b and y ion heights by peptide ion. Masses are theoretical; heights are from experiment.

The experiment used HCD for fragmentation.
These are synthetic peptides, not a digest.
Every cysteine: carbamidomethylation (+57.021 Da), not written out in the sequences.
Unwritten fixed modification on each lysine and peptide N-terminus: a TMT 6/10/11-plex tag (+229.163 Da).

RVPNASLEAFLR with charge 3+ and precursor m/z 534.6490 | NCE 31
{175.119, 68} y1
{193.639, 10} b1²⁺
{243.174, 7} b2²⁺
{288.203, 6} y2
{291.700, 1} b3²⁺
{348.721, 16} b4²⁺
{374.721, 3} y6²⁺
{384.240, 14} b5²⁺
{386.271, 5} b1
{427.756, 23} b6²⁺
{435.271, 11} y3
{484.298, 20} b7²⁺
{506.309, 59} y4
{548.819, 78} b8²⁺
{559.304, 3} y10²⁺
{582.393, 2} b3
{584.338, 100} b9²⁺
{635.351, 60} y5
{657.872, 100} b10²⁺
{714.414, 34} b11²⁺
{748.435, 31} y6
{767.473, 3} b5
{835.467, 36} y7
{854.505, 5} b6
{906.504, 16} y8
{967.589, 2} b7
{1020.547, 5} y9
{1096.631, 3} b8
{1117.600, 12} y10
{1167.668, 8} b9
{1216.668, 2} y11
{1314.737, 5} b10

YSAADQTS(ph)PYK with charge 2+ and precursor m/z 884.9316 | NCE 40
{376.276, 77} y1
{393.234, 55} b1
{480.266, 56} b2
{539.339, 13} y2
{551.303, 43} b3
{622.340, 28} b4
{636.392, 79} y3
{737.367, 100} b5
{865.425, 24} b6
{966.473, 8} b7
{1032.496, 3} y6

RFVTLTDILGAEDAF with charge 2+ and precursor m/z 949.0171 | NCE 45
{166.086, 10} y1
{237.123, 2} y2
{386.271, 7} b1
{531.811, 100} b7²⁺
{533.340, 2} b2
{588.353, 6} b8²⁺
{632.408, 1} b3
{644.895, 1} b9²⁺
{673.406, 3} b10²⁺
{733.456, 2} b4
{846.540, 2} b5
{947.588, 2} b6
{1062.615, 34} b7
{1175.699, 3} b8